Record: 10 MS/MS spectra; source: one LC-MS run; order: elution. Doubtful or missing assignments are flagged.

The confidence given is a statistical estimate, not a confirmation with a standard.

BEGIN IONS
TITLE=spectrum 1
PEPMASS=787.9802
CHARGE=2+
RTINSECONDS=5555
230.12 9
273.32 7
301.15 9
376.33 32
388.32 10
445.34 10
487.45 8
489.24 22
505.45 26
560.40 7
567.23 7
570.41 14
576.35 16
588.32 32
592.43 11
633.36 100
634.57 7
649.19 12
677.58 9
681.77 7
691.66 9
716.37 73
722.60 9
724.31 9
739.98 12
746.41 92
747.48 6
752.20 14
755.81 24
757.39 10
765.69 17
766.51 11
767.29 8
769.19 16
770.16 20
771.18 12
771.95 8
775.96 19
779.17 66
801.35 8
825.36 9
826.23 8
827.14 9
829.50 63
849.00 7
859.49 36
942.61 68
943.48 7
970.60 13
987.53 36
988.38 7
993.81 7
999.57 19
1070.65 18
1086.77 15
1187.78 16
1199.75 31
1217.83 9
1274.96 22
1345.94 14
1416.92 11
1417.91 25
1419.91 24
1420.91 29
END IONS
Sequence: [TMT6plex]-ASTVQILGAEK[TMT6plex]
Est. probability: 0.99
Molecular formula: C64[13C]8H125N15[15N]2O21
Theoretical neutral mass: 1573.9445 Da
Peak labels: 376.33 y1, 505.45 y2, 576.35 y3, 633.36 y4, 746.41 y5, 859.49 y6, 987.53 y7, 1086.77 y8, 1187.78 y9, 301.15 b1, 388.32 b2, 489.24 b3, 588.32 b4, 716.37 b5, 829.50 b6, 942.61 b7, 999.57 b8, 1070.65 b9, 1199.75 b10, 970.60 y7-NH3, 570.41 b4-H2O, 273.32 a1, 560.40 a4, 779.17 precursor-H2O++, 747.48 y5 iso1, 943.48 b7 iso1, 988.38 y7 iso1

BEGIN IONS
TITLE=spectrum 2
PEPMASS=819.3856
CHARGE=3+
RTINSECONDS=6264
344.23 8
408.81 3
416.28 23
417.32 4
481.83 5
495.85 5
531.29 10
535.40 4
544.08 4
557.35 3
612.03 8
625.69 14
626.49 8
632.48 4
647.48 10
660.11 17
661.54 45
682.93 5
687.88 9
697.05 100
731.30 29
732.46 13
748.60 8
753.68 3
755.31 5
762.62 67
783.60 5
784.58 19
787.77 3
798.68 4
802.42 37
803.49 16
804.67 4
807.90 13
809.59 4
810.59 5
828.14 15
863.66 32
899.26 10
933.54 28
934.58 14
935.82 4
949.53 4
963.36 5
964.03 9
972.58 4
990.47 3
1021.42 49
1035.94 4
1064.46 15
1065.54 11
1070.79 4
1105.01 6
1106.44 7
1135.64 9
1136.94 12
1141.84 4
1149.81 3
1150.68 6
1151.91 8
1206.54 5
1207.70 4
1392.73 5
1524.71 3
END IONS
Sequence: [TMT6plex]-ADRDESSPYAAMMAAQ[Deamidated]DVAAR
Est. probability: 0.98
Molecular formula: C98[13C]4H163N28[15N]O37S2
Theoretical neutral mass: 2455.1311 Da
Protein's organism: Paratrimastix pyriformis
Peak labels: 531.29 y5, 731.30 y7, 802.42 y8, 933.54 y9, 1064.46 y10, 1135.64 y11, 1206.54 y12, 344.23 b4++, 408.81 b5++, 990.47 b7, 495.85 b7++, 625.69 b9++, 661.54 b10++, 1392.73 b11, 697.05 b11++, 762.62 b12++, 828.14 b13++, 863.66 b14++, 899.26 b15++, 963.36 b16++, 687.88 b11-H2O++, 416.28 y4 or b2, 1021.42 b17++ or y19++, 732.46 y7 iso1, 803.49 y8 iso1, 934.58 y9 iso1, 1065.54 y10 iso1, 1207.70 y12 iso1

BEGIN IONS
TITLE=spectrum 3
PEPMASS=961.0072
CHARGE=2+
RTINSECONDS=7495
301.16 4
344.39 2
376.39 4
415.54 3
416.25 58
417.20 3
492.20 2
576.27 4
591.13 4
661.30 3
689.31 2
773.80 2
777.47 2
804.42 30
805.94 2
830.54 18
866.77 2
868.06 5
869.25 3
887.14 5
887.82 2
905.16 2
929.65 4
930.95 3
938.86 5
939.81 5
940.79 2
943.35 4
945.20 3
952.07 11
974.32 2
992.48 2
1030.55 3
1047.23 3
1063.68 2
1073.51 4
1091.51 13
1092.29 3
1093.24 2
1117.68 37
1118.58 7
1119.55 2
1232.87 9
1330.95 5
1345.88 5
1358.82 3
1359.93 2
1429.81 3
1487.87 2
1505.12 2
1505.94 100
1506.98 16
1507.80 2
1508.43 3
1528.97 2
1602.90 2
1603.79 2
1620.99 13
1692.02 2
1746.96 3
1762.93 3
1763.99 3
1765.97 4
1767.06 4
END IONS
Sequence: [TMT6plex]-AN[Deamidated]C[Carbamidomethyl]IDSTVPAAVVFAR
Est. probability: 0.99
Molecular formula: C81[13C]4H138N21[15N]O26S
Theoretical neutral mass: 1919.9978 Da
Protein's organism: Paratrimastix pyriformis
Peak labels: 492.20 y4, 830.54 y8, 929.65 y9, 1030.55 y10, 1117.68 y11, 1232.87 y12, 1345.88 y13, 1505.94 y14, 1620.99 y15, 301.16 b1, 416.25 b2, 576.27 b3, 689.31 b4, 804.42 b5, 992.48 b7, 1091.51 b8, 1429.81 b12, 1528.97 b13, 1746.96 b15, 1487.87 y14-H2O, 1602.90 y15-H2O, 974.32 b7-H2O, 1073.51 b8-H2O, 661.30 a4, 952.07 precursor-H2O++, 417.20 b2 iso1, 1118.58 y11 iso1, 1506.98 y14 iso1

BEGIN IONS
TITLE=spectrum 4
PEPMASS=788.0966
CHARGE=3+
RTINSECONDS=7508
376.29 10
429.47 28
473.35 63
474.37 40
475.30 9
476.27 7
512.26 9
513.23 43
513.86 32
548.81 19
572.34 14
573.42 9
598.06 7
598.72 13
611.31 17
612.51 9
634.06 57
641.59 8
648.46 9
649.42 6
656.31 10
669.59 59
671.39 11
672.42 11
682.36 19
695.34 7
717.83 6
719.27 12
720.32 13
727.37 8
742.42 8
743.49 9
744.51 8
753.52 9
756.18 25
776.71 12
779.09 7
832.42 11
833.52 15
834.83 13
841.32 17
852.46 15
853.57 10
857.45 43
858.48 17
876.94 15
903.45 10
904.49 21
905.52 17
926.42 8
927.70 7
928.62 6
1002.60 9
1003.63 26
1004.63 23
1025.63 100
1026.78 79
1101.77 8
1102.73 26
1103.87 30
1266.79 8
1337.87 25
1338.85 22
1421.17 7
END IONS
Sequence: VALDIVAGLTQGGAAPAPAAAAATER
Est. probability: 0.90
Molecular formula: C102H172N30O34
Theoretical neutral mass: 2361.2652 Da
Protein's organism: Paratrimastix pyriformis
Peak labels: 476.27 y4, 857.45 y9, 429.47 y9++, 1025.63 y11, 513.23 y11++, 548.81 y12++, 641.59 y15++, 756.18 y17++, 841.32 y19++, 876.94 y20++, 926.42 y21++, 512.26 b5, 611.31 b6, 682.36 b7, 852.46 b9, 1266.79 b14, 634.06 b14++, 1337.87 b15, 669.59 b15++, 717.83 b16++, 753.52 b17++, 671.39 y7-H2O, 742.42 y8-H2O, 853.57 b9 iso1, 858.48 y9 iso1, 1026.78 y11 iso1, 1338.85 b15 iso1

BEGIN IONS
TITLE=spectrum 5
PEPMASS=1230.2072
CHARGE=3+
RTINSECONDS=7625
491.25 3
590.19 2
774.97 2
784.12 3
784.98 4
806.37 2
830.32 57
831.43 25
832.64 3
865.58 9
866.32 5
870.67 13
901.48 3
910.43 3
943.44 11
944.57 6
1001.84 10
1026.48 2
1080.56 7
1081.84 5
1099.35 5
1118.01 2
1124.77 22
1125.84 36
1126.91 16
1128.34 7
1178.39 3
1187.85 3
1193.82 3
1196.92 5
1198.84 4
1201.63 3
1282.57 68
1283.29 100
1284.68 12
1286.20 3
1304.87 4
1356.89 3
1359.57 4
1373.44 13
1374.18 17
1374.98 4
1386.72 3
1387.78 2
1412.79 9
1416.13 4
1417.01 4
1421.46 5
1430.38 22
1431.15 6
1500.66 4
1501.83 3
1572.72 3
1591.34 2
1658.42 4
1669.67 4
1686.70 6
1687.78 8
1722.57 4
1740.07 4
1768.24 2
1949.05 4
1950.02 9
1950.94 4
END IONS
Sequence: [TMT6plex]-FNVC[Carbamidomethyl]DC[Carbamidomethyl]TPYNADFDGDEMNLHLPQTEEAR as its M+1 isotope
Est. probability: 0.65
Alternatives: [TMT6plex]-FNVC[Carbamidomethyl]DC[Carbamidomethyl]TPYN[Deamidated]ADFDGDEMNLHLPQTEEAR (0.15); [TMT6plex]-FNVC[Carbamidomethyl]DC[Carbamidomethyl]TPYNADFDGDEMN[Deamidated]LHLPQTEEAR (0.10)
The 1 Da shift has two readings: isotope or deamidation.
Protein's organism: Paratrimastix pyriformis
Peak labels (first sequence): 830.32 y7, 943.44 y8, 1080.56 y9, 1193.82 y10, 870.67 y15++, 1001.84 y17++, 491.25 b2, 590.19 b3, 865.58 b5, 1386.72 b9, 1500.66 b10, 1686.70 b12, 1125.84 b17++, 1373.44 b21++, 1669.67 b12-NH3, 831.43 y7 iso1, 944.57 y8 iso1, 1387.78 b9 iso1, 1501.83 b10 iso1

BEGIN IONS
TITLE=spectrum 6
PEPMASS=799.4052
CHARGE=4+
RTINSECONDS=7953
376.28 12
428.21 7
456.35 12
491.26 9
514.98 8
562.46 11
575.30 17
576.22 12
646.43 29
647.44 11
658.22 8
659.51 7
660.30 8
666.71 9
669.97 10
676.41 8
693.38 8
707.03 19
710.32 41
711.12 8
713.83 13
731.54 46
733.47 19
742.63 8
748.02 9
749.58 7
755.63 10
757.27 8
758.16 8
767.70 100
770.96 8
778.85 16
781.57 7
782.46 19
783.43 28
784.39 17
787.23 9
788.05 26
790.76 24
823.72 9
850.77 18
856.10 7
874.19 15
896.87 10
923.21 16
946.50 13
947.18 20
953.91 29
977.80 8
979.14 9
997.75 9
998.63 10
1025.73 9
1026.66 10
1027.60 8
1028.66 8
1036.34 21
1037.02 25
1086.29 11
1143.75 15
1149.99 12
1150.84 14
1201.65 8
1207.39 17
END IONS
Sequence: [TMT6plex]-DQ[Deamidated]AIVC[Carbamidomethyl]NIGHFDNEIDVAGLHAFPGVR
Est. probability: 0.80
Alternatives: [TMT6plex]-DQAIVC[Carbamidomethyl]N[Deamidated]IGHFDNEIDVAGLHAFPGVR (0.05); another sequence or form (0.15)
Same sequence; the site is what is uncertain.
Protein's organism: Paratrimastix pyriformis
Peak labels (first sequence): 428.21 y4, 575.30 y5, 646.43 y6, 783.43 y7, 562.46 y11++, 676.41 y13++, 997.75 y18++, 658.22 b4, 757.27 b5, 1201.65 b9, 669.97 b10++, 979.14 b15++, 1086.29 b17++, 1149.99 b19++, 456.35 b2-H2O, 647.44 y6 iso1, 784.39 y7 iso1

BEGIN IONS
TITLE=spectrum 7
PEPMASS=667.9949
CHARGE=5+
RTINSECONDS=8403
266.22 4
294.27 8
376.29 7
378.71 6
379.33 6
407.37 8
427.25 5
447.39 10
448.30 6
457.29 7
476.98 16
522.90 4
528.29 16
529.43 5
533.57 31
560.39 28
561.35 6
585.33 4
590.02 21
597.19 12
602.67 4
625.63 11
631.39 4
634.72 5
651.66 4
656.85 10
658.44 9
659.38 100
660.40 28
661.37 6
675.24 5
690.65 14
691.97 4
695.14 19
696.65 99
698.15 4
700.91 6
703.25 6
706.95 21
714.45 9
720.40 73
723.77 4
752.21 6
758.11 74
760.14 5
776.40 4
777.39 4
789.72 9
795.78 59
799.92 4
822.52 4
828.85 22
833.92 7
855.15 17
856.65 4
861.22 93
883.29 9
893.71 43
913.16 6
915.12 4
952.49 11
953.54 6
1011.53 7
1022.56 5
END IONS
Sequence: [TMT6plex]-QVAMPPVLLAPIRPDIVHFVHTN[Deamidated]LAK[TMT6plex]
Est. probability: 0.95
Molecular formula: C150[13C]8H257N37[15N]2O37S
Theoretical neutral mass: 3334.9357 Da
Protein's organism: Paratrimastix pyriformis
Peak labels: 376.29 y1, 447.39 y2, 560.39 y3, 776.40 y5, 861.22 y13++, 696.65 y16+++, 720.40 y17+++, 758.11 y18+++, 795.78 y19+++, 828.85 y20+++, 457.29 b2, 528.29 b3, 659.38 b4, 952.49 b7, 476.98 b7++, 590.02 b9++, 631.39 a4, 529.43 b3 iso1, 561.35 y3 iso1, 660.40 b4 iso1, 953.54 b7 iso1

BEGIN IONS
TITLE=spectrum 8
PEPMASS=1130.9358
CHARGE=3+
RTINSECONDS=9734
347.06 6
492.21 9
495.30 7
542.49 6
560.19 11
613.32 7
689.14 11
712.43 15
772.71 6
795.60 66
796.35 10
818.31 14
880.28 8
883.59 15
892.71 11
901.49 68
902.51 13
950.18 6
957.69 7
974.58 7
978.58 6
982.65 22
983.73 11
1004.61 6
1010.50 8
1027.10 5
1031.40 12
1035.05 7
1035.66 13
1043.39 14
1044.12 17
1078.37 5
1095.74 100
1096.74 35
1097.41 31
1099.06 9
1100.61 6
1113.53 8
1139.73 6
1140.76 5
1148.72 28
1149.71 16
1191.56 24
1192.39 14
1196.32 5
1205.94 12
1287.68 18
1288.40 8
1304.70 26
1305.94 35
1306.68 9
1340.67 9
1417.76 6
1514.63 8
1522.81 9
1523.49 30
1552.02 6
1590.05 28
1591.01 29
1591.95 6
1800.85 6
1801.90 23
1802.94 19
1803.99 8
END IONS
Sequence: [TMT6plex]-AQLAVGNVLPIGNLPEGTIIC[Carbamidomethyl]NVEQ[Deamidated]NVGDR
Est. probability: 0.75
Alternatives: [TMT6plex]-AQLAVGNVLPIGNLPEGTIIC[Carbamidomethyl]NVEQN[Deamidated]VGDR (0.20)
Same sequence; the site is what is uncertain.
Protein's organism: Paratrimastix pyriformis
Peak labels (first sequence): 560.19 y5, 818.31 y7, 1031.40 y9, 1191.56 y10, 1304.70 y11, 1417.76 y12, 1801.90 y16, 901.49 y16++, 1043.39 y19++, 1148.72 y21++, 1340.67 y25++, 542.49 b3, 613.32 b4, 712.43 b5, 883.59 b7, 982.65 b8, 1095.74 b9, 1305.94 b11, 1590.05 b14, 795.60 b14++, 1522.81 b27++, 892.71 y16-H2O++, 1139.73 y21-H2O++, 1196.32 y22-H2O++, 978.58 b18-H2O++, 1287.68 y11-NH3 or b23++, 983.73 b8 iso1, 1096.74 b9 iso1, 1192.39 y10 iso1, 1591.01 b14 iso1, 1802.94 y16 iso1

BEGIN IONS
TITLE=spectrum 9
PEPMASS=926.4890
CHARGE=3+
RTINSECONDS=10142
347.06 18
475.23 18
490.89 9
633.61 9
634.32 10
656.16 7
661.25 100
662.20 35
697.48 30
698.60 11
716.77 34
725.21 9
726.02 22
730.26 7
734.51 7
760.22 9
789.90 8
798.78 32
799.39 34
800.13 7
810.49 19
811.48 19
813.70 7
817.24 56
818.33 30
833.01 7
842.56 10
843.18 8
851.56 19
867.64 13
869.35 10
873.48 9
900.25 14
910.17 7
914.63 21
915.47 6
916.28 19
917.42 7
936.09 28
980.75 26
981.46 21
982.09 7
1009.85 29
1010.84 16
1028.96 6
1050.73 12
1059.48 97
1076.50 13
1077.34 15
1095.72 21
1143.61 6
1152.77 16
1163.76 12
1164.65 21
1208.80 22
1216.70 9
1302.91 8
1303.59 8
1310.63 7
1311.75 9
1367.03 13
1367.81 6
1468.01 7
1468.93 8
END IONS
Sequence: [TMT6plex]-ITGPVIGIDLGTTFSC[Carbamidomethyl]VGVWQN[Deamidated]GR
Est. probability: 0.70
Alternatives: [TMT6plex]-ITGPVIGIDLGTTFSC[Carbamidomethyl]VGVWQ[Deamidated]NGR (0.25)
Same sequence; the site is what is uncertain.
Protein's organism: Paratrimastix pyriformis
Peak labels (first sequence): 347.06 y3, 475.23 y4, 661.25 y5, 760.22 y6, 817.24 y7, 916.28 y8, 1076.50 y9, 1163.76 y10, 1310.63 y11, 697.48 b5, 810.49 b6, 867.64 b7, 980.75 b8, 1095.72 b9, 1208.80 b10, 633.61 b11++, 1468.01 b13, 734.51 b13++, 851.56 b15++, 981.46 b17++, 1009.85 b18++, 799.39 y7-H2O, 833.01 y15-H2O++, 798.78 b14-H2O++, 1059.48 b19++ or y9-NH3, 662.20 y5 iso1, 698.60 b5 iso1, 818.33 y7 iso1, 917.42 y8 iso1

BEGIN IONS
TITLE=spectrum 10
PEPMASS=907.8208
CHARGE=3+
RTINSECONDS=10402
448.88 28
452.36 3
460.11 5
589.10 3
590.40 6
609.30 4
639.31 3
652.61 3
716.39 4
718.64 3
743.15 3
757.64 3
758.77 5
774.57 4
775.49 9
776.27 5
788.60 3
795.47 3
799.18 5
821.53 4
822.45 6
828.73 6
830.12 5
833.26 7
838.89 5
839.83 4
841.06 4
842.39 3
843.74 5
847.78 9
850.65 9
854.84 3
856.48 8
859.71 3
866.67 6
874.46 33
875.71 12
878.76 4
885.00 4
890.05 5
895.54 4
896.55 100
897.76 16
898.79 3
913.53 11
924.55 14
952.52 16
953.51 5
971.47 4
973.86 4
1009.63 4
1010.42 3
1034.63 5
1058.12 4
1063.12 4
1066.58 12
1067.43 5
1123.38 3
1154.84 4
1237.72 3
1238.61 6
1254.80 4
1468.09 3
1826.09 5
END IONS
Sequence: AFADALDAVPVALAENSGLPPIETLAR
Est. probability: 0.90
Molecular formula: C122H197N31O39
Theoretical neutral mass: 2720.4385 Da
Protein's organism: Paratrimastix pyriformis
Peak labels: 896.55 y8, 448.88 y8++, 1066.58 y10, 875.71 y17++, 924.55 y18++, 775.49 b8, 874.46 b9, 971.47 b10, 1254.80 b13, 1826.09 b19, 913.53 b19++, 856.48 b9-H2O, 847.78 b18-H2O++, 1067.43 y10 iso1

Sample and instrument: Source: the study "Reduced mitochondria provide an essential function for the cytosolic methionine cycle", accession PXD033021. Sample: Paratrimastix pyriformis. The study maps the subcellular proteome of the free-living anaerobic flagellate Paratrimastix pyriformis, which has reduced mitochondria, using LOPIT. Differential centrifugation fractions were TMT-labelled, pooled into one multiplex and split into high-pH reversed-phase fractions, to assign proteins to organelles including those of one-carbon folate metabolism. Recorded for this sample: material: cells; tmt channels: differential centrifugation subcellular fractions (LOPIT). Proteins were digested with trypsin. MS instrument: Orbitrap Fusion | fragmentation: CID. Fragment tolerance: 0.5 m/z.